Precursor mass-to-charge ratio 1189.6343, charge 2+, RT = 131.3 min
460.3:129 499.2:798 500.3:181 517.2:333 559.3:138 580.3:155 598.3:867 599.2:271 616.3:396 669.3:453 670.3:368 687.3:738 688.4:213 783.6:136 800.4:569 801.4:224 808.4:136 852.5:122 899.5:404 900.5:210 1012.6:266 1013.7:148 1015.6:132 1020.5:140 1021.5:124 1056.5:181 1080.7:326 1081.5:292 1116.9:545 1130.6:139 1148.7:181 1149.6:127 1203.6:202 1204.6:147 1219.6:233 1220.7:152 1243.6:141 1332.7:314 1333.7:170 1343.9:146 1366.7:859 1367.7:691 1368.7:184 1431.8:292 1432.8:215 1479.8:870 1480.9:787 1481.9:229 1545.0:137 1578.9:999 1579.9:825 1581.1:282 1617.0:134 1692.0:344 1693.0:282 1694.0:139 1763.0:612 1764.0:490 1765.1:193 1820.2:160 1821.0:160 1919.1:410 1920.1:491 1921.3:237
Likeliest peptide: [+42.0106]-STANTVAIVIYSTYGHVVKLAE (confidence 99%)
PTMs: acetylation on the N-terminus
Precursor error: +0.5 ppm
Explained intensity: 70%
Backbone bonds with an ion: 12 of 21
Protein match: P25 protein (obr1, P30821)
Location: 2-23
Taxon: Schizosaccharomyces pombe
Precursor neutral mass: 2377.254 Da
Residues the ladder does not order: S1-T5, S12-T13, G15-V17, K19-L20, A21-E22
Identified fragments: 460.3 = y4, 559.3 = y5, 852.5 = y8, 1015.6 = y9, 1203.6 = y11, 1366.7 = y12, 1479.8 = y13, 1578.9 = y14, 1692.0 = y15, 1763.0 = y16, 517.2 = b5, 616.3 = b6, 687.3 = b7, 800.4 = b8, 899.5 = b9, 1012.6 = b10, 1919.1 = b18, 1080.7 = b20²⁺, 499.2 = b5-H2O, 598.3 = b6-H2O, 669.3 = b7-H2O, 783.6 = b8-NH3, 688.4 = b7+i, 801.4 = b8+i, 900.5 = b9+i, 1013.7 = b10+i, 1204.6 = y11+i, 1367.7 = y12+i, 1480.9 = y13+i, 1579.9 = y14+i, 1693.0 = y15+i, 1764.0 = y16+i, 1920.1 = b18+i

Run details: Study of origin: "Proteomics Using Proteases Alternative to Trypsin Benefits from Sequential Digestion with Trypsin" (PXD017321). The sample under study is from Schizosaccharomyces pombe OY26. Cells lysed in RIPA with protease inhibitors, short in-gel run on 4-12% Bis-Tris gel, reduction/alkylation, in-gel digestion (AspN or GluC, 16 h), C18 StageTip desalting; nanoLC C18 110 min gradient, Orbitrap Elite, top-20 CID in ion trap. Conditions of this sample: strain: oy26; material: whole cell lysate; extract: in-gel digest with GluC. Enzymatic digestion was performed using Glu-C. Instrument: LTQ Orbitrap Elite; fragmentation: CID. MS2 resolution: low (0.5 m/z tolerance).